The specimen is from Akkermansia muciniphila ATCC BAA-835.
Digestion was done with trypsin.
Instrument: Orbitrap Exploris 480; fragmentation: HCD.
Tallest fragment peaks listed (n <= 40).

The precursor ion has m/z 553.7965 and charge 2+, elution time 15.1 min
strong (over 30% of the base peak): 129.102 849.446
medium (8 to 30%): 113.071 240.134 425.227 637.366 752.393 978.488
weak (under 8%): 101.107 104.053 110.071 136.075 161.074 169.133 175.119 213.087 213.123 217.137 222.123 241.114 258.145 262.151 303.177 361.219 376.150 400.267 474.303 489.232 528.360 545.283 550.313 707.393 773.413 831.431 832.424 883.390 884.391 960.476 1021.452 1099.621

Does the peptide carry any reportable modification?
Modifications to report: none.

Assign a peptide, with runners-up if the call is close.
* KEPDYLVSR, 99%

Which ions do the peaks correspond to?
849.446  y7
637.366  y5
240.134  b2-H2O
425.227  y7^2
978.488  y8
752.393  y6
258.145  b2
474.303  y4
361.219  y3
175.119  y1
262.151  y2
213.087  int(PD)
376.150  int(PDY)
960.476  y8-H2O
545.283  precursor-NH3^2
101.107  a1
489.232  int(PDYL)
832.424  y7-NH3
136.075  imm(Y)
831.431  y7-H2O

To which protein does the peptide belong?
exo-alpha-sialidase (Amuc_1547, B2ULI1), residues 58 to 66.

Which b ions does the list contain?
b2.